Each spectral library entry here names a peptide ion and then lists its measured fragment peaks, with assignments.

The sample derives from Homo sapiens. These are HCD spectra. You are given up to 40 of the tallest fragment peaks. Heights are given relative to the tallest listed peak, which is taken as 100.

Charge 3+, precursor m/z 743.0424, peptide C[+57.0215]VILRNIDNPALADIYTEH
102.055, 22 "imm E"
110.071, 30 "imm H"
120.081, 47
129.102, 32
136.076, 36 "imm Y"
147.112, 56
156.077, 76 "y1"
169.097, 42 "internal PA"
185.054, 23
215.138, 30
232.111, 83 "a2"
260.106, 54 "b2"
267.107, 25 "y2-H2O"
274.048, 23
285.118, 24 "y2"
310.175, 65
386.166, 39 "y3"
425.203, 39
538.286, 36
549.228, 36 "y4"
549.789, 70 "b9²⁺"
565.279, 23 "y10²⁺"
598.313, 28 "b10²⁺"
625.323, 31 "b11-NH3²⁺"
633.828, 28 "b11²⁺"
662.307, 23 "y5"
724.367, 77
777.341, 37 "y6"
837.446, 82
839.469, 33
848.376, 73 "y7"
853.443, 23
854.428, 35
961.464, 58 "y8"
984.525, 70 "b8"
984.999, 23
1032.484, 29 "y9"
1081.549, 30 "b9-NH3"
1098.574, 100 "b9"
1129.528, 23
Conf.: 0.99

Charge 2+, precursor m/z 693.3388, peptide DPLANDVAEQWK
101.071, 15 "imm Q"
102.055, 51 "imm E"
120.081, 47
129.102, 49 "y1-H2O"
130.086, 38 "y1-NH3"
133.042, 24
136.075, 67
147.112, 81 "y1"
159.112, 43
173.128, 28
181.060, 13
183.148, 14
185.091, 44 "a2"
187.107, 13
199.070, 26
201.123, 29
213.086, 75 "b2"
215.138, 12
216.097, 36
217.081, 14
226.081, 12
230.112, 14
244.092, 50
248.160, 14
260.197, 12
308.158, 15 "b3-H2O"
326.169, 100 "b3"
333.189, 26 "y2"
397.205, 28 "b4"
536.275, 45
590.289, 12 "y4"
661.328, 58 "y5"
779.348, 37 "b8-NH3"
866.382, 28
875.415, 28 "y7"
878.417, 26
894.373, 13
989.461, 77 "y8"
1060.502, 96 "y9"
1173.576, 22 "y10"
Conf.: 0.99

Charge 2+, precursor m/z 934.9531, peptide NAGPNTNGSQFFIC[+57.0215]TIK
115.087, 13
120.081, 44 "imm F"
127.087, 13 "internal GP-CO"
129.103, 39 "y1-H2O"
130.087, 16 "y1-NH3"
136.076, 29
147.113, 50 "y1"
155.081, 17 "internal GP"
158.092, 37 "a2"
167.082, 17
169.062, 12 "b2-NH3"
175.120, 14
186.087, 65 "b2"
212.103, 47 "internal PN"
216.098, 13 "internal NT"
243.108, 11 "b3"
244.074, 11 "internal C[+57.0215]T-H2O"
249.160, 51
260.198, 37 "y2"
262.084, 11 "internal C[+57.0215]T"
269.125, 15 "internal GPN"
277.155, 18
295.141, 19 "internal PNT-H2O"
313.153, 14 "internal PNT"
352.164, 16
361.244, 11 "y3"
392.157, 11
433.180, 10
467.189, 12
521.203, 17
521.274, 100 "y4"
634.362, 60 "y5"
680.349, 10
781.424, 48 "y6"
928.499, 34 "y7"
1039.514, 18 "y8-NH3"
1200.604, 37 "y10"
1314.651, 31 "y11"
1415.708, 15 "y12"
1888.240, 11
Conf.: 0.99

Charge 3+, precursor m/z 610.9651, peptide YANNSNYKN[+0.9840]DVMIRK
110.072, 15
129.102, 22 "y1-H2O"
136.076, 100 "imm Y"
147.113, 9 "y1"
175.119, 7
201.124, 8
207.113, 37 "a2"
235.107, 14 "b2"
239.094, 8
267.116, 8
329.996, 6
355.070, 31
365.192, 6
436.230, 8
487.794, 11
496.253, 8
496.755, 9
593.309, 9
638.630, 8
646.412, 7 "y5"
705.999, 11
735.342, 7
741.874, 8 "y12²⁺"
761.441, 11 "y6"
783.400, 17
784.405, 18
790.382, 10 "y13-NH3²⁺"
798.894, 42 "y13²⁺"
815.385, 11
825.900, 9 "y14-NH3²⁺"
827.276, 8
834.413, 29 "y14²⁺"
854.436, 10
855.441, 10
876.463, 24 "y7"
882.508, 9
888.406, 10
888.919, 10
928.325, 6
1004.551, 7 "y8"
Conf.: 0.99

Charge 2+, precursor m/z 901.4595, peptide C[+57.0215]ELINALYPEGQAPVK
129.103, 19 "y1-H2O"
133.043, 5 "a1"
136.076, 7 "imm Y"
147.113, 5 "y1"
159.091, 5
175.119, 5
199.071, 5
199.181, 4
262.085, 13 "a2"
290.080, 53 "b2"
299.172, 9 "internal INA"
343.234, 15 "y3"
375.168, 7 "a3"
403.164, 73 "b3"
412.183, 5 "internal PEGQ"
414.272, 10 "y4"
483.220, 10 "internal PEGQA"
488.255, 5 "a4"
516.245, 9 "b4"
583.357, 8
588.238, 5
599.351, 15 "y6"
646.279, 6
679.335, 4
684.302, 13 "b6-NH3"
701.326, 12 "b6"
787.421, 4
814.413, 4 "b7"
825.446, 100 "y8"
892.476, 6
988.508, 56 "y9"
1101.593, 32 "y10"
1172.633, 21 "y11"
1269.645, 6 "y12-NH3"
1281.723, 5
1286.672, 47 "y12"
1399.759, 16 "y13"
1460.745, 7
1512.854, 4 "y14"
1573.834, 4
Conf.: 0.99